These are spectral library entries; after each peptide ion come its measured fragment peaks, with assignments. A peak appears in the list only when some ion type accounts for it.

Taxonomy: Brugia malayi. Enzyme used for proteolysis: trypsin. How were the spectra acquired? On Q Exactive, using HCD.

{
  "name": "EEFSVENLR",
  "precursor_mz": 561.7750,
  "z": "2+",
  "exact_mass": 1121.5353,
  "mz_values": [102.0552, 112.0870, 120.0808, 158.0921, 159.1126, 169.0967, 175.1187, 187.1074, 200.1390, 201.1231, 207.1125, 211.1072, 217.0968, 226.0819, 228.1340, 229.1179, 231.0971, 235.1073, 241.0814, 244.0924, 259.0921, 271.1759, 288.2026, 316.1490, 343.1610, 385.2190, 388.1495, 402.2451, 432.7315, 475.1815, 513.2773, 514.2567, 531.2876, 613.3292, 630.3555, 699.3766, 717.3873, 864.4556],
  "intensity_values": [129, 24, 1000, 72, 134, 14, 186, 57, 55, 34, 94, 11, 93, 43, 26, 34, 214, 61, 117, 53, 115, 50, 55, 11, 21, 35, 38, 125, 25, 35, 39, 21, 368, 11, 206, 20, 354, 229],
  "annotation": ["a_1", "imm R-17", "imm F", "y_1-17", "int SV-28", "int SV-18", "y_1", "int SV", "int NL-28", "int VE-28", "int FS-28", "int VE-18", "int FS-18", "int EN-18", "int NL", "int VE", "a_2", "int FS", "b_2-18", "int EN", "b_2", "y_2-17", "y_2", "int SVE", "int VEN", "y_3-17", "b_3-18", "y_3", "y_7^2+", "b_4-18", "y_4-18", "y_4-17", "y_4", "y_5-17", "y_5", "y_6-18", "y_6", "y_7"]
}
Confidence: very high

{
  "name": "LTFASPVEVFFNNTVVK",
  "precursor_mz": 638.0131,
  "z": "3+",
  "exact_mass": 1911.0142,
  "mz_values": [102.0552, 120.0808, 129.1022, 130.0862, 147.1125, 173.1281, 187.1434, 197.1282, 215.1387, 229.1543, 246.1808, 284.1599, 300.1911, 326.1705, 344.1956, 425.2389, 502.2655, 560.3378, 674.3828, 821.4495, 827.4255, 845.4375, 968.5197, 1067.5842],
  "intensity_values": [45, 762, 53, 44, 62, 20, 40, 79, 47, 1000, 26, 24, 68, 54, 19, 24, 24, 17, 56, 108, 28, 18, 67, 18],
  "annotation": ["imm E", "imm F", "y_1-18", "y_1-17", "y_1", "y_3^2+", "a_2", "b_2-18", "b_2", "y_2-17", "y_2", "int SPV", "int TVV", "int PVE", "b_3-18", "int PVEV", "b_5-18", "y_5", "y_6", "y_7", "b_8-18", "b_8", "y_8", "y_9"]
}
Confidence: very high

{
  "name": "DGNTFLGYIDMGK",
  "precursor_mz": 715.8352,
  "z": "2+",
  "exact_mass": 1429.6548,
  "mz_values": [120.0806, 129.1019, 130.0857, 136.0751, 145.0603, 147.1124, 173.0552, 186.1226, 193.0963, 204.1332, 221.0909, 287.0976, 334.1740, 335.1728, 345.1556, 363.1652, 370.1341, 388.1441, 450.1999, 517.2003, 563.2865, 706.8260, 783.3684, 896.4540, 1043.5186],
  "intensity_values": [960, 182, 150, 806, 119, 160, 201, 118, 451, 657, 118, 193, 130, 574, 127, 197, 431, 196, 532, 154, 134, 161, 1000, 890, 410],
  "annotation": ["imm F", "y_1-18", "y_1-17", "imm Y", "a_2", "y_1", "b_2", "y_2-18", "int GY-28", "y_2", "int GY", "b_3", "int LGY", "y_3", "int NTF-18", "int NTF", "b_4-18", "b_4", "y_4", "b_5-18", "y_5", "parent-18^2+", "y_7", "y_8", "y_9"]
}
Confidence: very high

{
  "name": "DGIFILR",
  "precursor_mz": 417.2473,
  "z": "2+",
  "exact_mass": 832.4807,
  "mz_values": [112.0870, 120.0807, 143.1176, 145.0604, 155.0448, 157.1079, 158.0919, 171.1124, 173.0552, 175.1185, 199.1800, 227.1748, 233.1642, 258.1440, 261.1589, 271.1756, 274.6805, 286.1388, 288.2021, 331.2232, 374.2431, 384.2593, 401.2859, 531.3265, 548.3540, 661.4365],
  "intensity_values": [28, 425, 55, 59, 15, 14, 107, 12, 70, 387, 55, 29, 270, 54, 113, 166, 14, 62, 156, 16, 12, 18, 238, 30, 1000, 40],
  "annotation": ["imm R-17", "imm F", "int GI-28", "a_2", "b_2-18", "y_1-18", "y_1-17", "int GI", "b_2", "y_1", "int IL-28", "int IL", "int IF-28", "a_3", "int IF", "y_2-17", "y_4^2+", "b_3", "y_2", "y_5^2+", "int IFI", "y_3-17", "y_3", "y_4-17", "y_4", "y_5"]
}
Confidence: very high

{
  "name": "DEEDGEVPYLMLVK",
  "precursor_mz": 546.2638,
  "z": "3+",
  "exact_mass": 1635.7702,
  "mz_values": [102.0551, 130.0862, 136.0754, 147.1127, 217.0813, 245.0760, 246.1809, 302.0977, 374.2064, 432.2554, 489.1434, 505.2473, 675.2061, 766.4478, 863.5059],
  "intensity_values": [272, 210, 167, 241, 708, 494, 137, 251, 693, 1000, 166, 279, 201, 521, 913],
  "annotation": ["imm E", "y_1-17", "imm Y", "y_1", "a_2", "b_2", "y_2", "int EDG", "int PYL", "y_7^2+", "b_4", "int PYLM", "b_6", "y_6", "y_7"]
}
Confidence: very high